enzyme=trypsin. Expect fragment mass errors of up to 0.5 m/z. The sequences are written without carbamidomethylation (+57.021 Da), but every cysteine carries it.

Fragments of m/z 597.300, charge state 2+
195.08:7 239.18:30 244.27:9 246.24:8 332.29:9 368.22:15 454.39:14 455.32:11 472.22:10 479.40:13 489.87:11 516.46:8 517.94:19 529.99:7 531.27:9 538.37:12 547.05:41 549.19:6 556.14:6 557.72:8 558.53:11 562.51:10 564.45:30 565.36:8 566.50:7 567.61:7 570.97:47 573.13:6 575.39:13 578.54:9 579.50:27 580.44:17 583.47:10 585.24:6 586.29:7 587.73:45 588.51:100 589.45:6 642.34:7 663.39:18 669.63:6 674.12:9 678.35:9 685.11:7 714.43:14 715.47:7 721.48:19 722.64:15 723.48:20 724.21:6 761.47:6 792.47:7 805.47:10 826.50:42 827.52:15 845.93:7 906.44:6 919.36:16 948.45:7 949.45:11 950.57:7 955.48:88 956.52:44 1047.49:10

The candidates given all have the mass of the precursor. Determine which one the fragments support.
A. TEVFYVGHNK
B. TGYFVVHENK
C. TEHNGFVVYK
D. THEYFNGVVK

THEYFNGVVK, option D. Count of matched b and y ions: 3 for A, 3 for B, 4 for C and 14 for D.

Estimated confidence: 99%
Ion assignments:
- b2, 239.18
- y2, 246.24
- y6++, 332.29
- b3, 368.22
- y5, 516.46
- b4, 531.27
- y9++, 547.05
- precursor-H2O++, 588.51
- y6, 663.39
- b5, 678.35
- b6, 792.47
- y7, 826.50
- y7 13C, 827.52
- b8, 948.45
- y8, 955.48
- y8 13C, 956.52
- b9, 1047.49